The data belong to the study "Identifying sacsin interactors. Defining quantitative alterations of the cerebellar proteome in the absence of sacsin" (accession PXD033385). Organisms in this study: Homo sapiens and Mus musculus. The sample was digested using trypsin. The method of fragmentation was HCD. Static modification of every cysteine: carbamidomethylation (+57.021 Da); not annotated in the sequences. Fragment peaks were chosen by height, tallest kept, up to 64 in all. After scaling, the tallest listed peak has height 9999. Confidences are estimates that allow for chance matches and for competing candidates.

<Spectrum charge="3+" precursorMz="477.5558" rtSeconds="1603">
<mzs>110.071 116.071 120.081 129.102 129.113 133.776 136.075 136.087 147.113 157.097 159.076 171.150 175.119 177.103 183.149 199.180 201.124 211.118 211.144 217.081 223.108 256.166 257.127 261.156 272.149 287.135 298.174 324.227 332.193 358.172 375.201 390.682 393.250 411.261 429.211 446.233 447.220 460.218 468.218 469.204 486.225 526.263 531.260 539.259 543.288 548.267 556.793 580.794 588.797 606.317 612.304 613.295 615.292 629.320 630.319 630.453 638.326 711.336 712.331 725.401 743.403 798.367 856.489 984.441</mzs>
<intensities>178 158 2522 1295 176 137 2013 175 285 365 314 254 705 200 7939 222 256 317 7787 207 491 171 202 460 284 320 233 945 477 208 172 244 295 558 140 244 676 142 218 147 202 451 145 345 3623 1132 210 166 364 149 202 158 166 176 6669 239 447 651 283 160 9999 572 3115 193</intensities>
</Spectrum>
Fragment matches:
ion	m/z
y1	147.11
y2	261.16
y3	332.19
y4	447.22
y5	548.27
y6	711.34
y7	798.37
b2	159.08
b3	287.14
b4	358.17
b5	429.21
b10	984.44
y1-H2O	129.10
y7-H2O²⁺	390.68
b6-H2O	468.22
b6-NH3	469.20
b7-H2O	615.29
imm F	120.08
imm Y	136.08
Call: TGQAAGFSYTDANK (99%)
Modifications: none
Chemical formula: C61H91N17O23
Precursor mass error: -1.3 ppm
Bonds covered: 11 of 13
From protein: Cytochrome c, somatic (Cycs, P62897)
Position in protein: 41-54
Order taken from the database: T1-G2, G6-F7